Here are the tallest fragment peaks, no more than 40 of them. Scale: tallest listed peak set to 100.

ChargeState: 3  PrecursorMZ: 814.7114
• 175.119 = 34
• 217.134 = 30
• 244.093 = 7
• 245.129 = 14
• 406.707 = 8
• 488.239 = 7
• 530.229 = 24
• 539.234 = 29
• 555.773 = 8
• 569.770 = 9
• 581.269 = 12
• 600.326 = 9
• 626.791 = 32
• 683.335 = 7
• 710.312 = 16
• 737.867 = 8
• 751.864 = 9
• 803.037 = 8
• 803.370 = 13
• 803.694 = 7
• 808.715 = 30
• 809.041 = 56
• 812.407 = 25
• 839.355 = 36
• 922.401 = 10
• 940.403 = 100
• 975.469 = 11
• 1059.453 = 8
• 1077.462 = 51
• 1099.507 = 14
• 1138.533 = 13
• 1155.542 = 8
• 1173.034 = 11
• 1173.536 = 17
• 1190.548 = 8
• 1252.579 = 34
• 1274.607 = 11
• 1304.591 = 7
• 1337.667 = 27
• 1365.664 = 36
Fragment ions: {"y7": 940.40, "precursor-NH3³⁺": 809.04, "y8": 1077.46, "b11": 1365.66, "y6": 839.36, "y1": 175.12, "b10": 1252.58, "b10²⁺": 626.79, "a2": 217.13, "y8²⁺": 539.23, "a11": 1337.67, "b7": 812.41, "y8-H2O²⁺": 530.23, "y18²⁺ M+1": 1173.54, "y5": 710.31, "b2": 245.13, "y17²⁺": 1099.51, "b9": 1138.53, "y4": 581.27, "b8": 975.47, "y18²⁺": 1173.03, "b9²⁺": 569.77, "b12²⁺": 751.86, "b5": 600.33, "y8-H2O": 1059.45, "y9": 1190.55, "b7²⁺": 406.71, "int(EN)": 244.09, "b11²⁺": 683.34, "b8²⁺": 488.24, "y10": 1304.59}
Peptide call: PFAQRPDYYNLHTEENYER
Match confidence: 99%
Could also be: none
Monoisotopic mass: 2441.1036 Da | Share of listed intensity explained: 87% | Cleavages seen: 13 of 18 | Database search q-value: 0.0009 | Measured neutral mass: 2441.112 Da | Cleavage: one end was not made by the enzyme | Residues the ladder does not order: A3-R5, P6-D7, N16-E18

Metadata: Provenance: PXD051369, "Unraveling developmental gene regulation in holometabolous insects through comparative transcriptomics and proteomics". Species sampled: Bombyx mori. The sample: material: whole animal; time: pupa, day 3 post-pupation; stage: pupa. Proteins were subjected to digestion with trypsin. Instrument = Orbitrap Exploris 480; fragmentation = HCD.